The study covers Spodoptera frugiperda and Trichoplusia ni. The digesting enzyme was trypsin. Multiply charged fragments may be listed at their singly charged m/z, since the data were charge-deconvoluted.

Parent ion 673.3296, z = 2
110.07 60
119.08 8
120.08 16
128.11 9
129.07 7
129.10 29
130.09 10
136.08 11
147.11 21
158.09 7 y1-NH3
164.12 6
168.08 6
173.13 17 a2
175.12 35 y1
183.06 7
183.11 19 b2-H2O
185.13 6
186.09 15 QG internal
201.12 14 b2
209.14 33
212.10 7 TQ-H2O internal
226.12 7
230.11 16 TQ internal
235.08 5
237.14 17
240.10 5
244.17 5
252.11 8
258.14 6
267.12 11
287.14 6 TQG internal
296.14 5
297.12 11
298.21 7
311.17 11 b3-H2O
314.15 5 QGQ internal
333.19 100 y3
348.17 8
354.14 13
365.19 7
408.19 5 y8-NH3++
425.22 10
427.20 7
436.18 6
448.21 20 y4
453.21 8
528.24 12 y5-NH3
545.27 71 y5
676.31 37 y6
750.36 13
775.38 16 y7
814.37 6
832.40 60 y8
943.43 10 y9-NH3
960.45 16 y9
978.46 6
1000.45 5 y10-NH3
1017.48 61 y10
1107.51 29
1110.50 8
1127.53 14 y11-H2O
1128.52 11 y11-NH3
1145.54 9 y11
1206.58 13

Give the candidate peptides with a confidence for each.
VTQGQGVMPDGTR (99%)

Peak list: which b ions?
b2.

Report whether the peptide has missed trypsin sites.
It has none.